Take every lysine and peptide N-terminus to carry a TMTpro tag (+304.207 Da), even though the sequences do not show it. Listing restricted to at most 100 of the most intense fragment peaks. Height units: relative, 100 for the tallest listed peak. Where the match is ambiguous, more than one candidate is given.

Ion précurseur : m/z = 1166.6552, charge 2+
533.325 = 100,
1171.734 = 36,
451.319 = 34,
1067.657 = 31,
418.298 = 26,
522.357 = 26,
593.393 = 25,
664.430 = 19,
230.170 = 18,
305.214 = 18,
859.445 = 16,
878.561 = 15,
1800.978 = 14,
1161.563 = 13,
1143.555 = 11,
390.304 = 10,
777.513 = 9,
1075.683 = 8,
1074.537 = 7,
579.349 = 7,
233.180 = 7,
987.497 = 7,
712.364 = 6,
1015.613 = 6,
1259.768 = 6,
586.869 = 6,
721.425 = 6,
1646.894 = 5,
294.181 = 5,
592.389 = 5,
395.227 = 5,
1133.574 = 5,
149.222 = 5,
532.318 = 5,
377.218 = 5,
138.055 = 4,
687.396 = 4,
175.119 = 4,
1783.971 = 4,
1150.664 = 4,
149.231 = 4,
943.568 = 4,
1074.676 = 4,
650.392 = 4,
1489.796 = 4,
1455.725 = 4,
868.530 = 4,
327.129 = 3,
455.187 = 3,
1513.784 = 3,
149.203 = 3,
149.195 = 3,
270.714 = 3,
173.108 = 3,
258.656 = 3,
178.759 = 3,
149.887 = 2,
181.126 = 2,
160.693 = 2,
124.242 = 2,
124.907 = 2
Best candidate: LDPGGDQSSPPVTLAAAK
Confidence in the match: 0.99
Next best: none
Modified residues: only the fixed ones
Calculated mass: 2331.2931 Da
Error: +1.2 ppm
Precursor neutral mass: 2331.296 Da
Residues the ladder does not order: P3-G4, G5-D6, P11-V12
Ions assigned: {"294.18": "int(PPV)", "305.21": "cleaved tag", "327.13": "int(DPGG)", "390.30": "a1", "395.23": "int(PPVT)", "418.30": "b1", "451.32": "y1", "455.19": "int(PGGDQ)", "522.36": "y2", "533.33": "b2", "579.35": "int(PPVTLA)", "593.39": "y3", "664.43": "y4", "687.40": "b4", "777.51": "y5", "859.45": "b6", "878.56": "y6", "987.50": "b7", "1074.54": "b8", "1074.68": "y8", "1133.57": "a9", "1143.56": "b9-H2O", "1161.56": "b9", "1171.73": "y9"}

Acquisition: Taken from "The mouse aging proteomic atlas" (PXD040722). Organism: Mus musculus. Conditions of this sample: strain: C57BL/6J; genotype: wild type; mixed in run: ages 6, 15, 24 and 30 months. Enzymatic digestion was performed using trypsin. Run on Orbitrap Fusion Lumos.